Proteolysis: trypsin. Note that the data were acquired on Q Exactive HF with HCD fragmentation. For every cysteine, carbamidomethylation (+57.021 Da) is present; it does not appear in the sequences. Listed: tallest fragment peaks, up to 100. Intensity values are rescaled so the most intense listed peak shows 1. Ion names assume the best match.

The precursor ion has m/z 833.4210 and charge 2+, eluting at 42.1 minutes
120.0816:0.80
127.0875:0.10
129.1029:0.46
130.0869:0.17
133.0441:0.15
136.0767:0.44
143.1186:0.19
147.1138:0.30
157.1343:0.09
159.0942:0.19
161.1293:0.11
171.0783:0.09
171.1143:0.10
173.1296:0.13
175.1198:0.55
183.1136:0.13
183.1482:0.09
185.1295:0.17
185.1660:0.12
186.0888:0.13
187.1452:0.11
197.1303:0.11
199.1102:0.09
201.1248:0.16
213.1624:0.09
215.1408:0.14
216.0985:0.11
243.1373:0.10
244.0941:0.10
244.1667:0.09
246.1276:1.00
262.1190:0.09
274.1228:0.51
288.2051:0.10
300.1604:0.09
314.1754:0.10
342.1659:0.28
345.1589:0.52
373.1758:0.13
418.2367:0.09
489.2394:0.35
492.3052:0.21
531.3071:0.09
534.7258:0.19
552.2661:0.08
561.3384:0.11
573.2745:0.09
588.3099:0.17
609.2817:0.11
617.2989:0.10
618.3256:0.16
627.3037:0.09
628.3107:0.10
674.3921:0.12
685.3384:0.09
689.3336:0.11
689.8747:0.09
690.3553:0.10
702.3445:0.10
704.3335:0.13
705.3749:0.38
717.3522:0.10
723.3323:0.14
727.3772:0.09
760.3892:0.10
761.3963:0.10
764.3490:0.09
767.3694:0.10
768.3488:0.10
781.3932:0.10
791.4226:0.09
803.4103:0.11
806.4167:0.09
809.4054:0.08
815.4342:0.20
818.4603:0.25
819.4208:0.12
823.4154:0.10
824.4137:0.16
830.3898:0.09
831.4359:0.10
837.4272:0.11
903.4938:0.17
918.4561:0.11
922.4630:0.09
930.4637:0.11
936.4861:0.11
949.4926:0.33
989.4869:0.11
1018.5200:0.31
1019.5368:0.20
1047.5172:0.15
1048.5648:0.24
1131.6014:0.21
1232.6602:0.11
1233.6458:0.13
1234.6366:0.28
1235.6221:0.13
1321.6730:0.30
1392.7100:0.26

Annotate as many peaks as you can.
{"y1": 147.11, "y4": 418.24, "y5": 531.31, "y7": 705.37, "y8": 818.46, "y9": 949.49, "y10": 1048.56, "y12": 1234.64, "y13": 1321.67, "y14": 1392.71, "b2": 274.12, "b3": 345.16, "y1-H2O": 129.10, "y1-NH3": 130.09, "a1": 133.04, "a2": 246.13, "parent-H2O(2+)": 824.41, "ASG internal": 216.10}

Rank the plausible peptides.
CLASGEVMISSLGDVK (firm, 99%)

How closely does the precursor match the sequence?
The mass error is +9.7 ppm, as the calculated m/z is 833.4129.

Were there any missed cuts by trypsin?
Zero.

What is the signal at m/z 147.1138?
m/z 147.1138 is identified as y1, representing the last residue (K), charge 1+.

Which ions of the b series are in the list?
b2 and b3.